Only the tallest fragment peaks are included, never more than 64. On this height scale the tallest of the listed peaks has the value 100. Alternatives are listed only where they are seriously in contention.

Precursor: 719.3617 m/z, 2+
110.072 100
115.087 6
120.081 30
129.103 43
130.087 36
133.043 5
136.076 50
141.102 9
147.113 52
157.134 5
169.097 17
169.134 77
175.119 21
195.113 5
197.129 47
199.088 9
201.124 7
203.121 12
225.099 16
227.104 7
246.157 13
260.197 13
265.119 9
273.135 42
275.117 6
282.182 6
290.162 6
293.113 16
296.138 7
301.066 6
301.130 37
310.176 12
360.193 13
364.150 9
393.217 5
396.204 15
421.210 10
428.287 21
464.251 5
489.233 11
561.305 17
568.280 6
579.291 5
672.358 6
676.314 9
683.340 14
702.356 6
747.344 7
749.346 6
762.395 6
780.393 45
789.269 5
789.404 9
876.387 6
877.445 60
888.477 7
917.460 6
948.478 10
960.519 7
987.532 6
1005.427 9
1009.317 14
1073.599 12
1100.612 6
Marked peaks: 147.11 = y1 +K, 310.18 = y2 +Y, 683.34 = y5 +PEF, 780.39 = y6 +P, 877.45 = y7 +P, 948.48 = y8 +A, 197.13 = b2 +PV, 360.19 = b3 +Y, 489.23 = b4 +E, 129.10 = y1-18, 130.09 = y1-17, 568.28 = y4-18, 169.13 = a2, 141.10 = internal-AP-28, 169.10 = internal-AP, 195.11 = internal-PP, 227.10 = internal-PE, 265.12 = internal-YE-28, 293.11 = internal-YE, 364.15 = internal-YEA, 421.21 = internal-PPPE, 120.08 = F immonium, 136.08 = Y immonium
Candidate: PVYEAPPPEFYK picked at isotope +1
Match confidence: 0.90
Other candidates: HYLDFIQQM(ox)VK, probability 0.05
More than one sequence is compatible with the scan.
Elemental formula: C71H97N13O19
Calculated monoisotopic mass: 1435.7024 Da
Bond coverage: 8 of 11
Order not shown by the fragments: P1-V2, P8-F10

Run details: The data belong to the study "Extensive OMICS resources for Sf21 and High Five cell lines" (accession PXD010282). Species in the dataset: Spodoptera frugiperda and Trichoplusia ni. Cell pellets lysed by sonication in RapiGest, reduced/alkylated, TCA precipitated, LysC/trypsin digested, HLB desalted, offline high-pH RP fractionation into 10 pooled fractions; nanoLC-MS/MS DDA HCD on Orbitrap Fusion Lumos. Experimental condition: strain: Sf21; material: cells; extract: tryptic peptides, high pH reversed-phase prefractionated; method: MaxQuant Andromeda peak list, HCD FTMS. The enzyme used for digestion was trypsin. Fragment peaks have been charge-reduced to 1+ wherever their charge could be determined.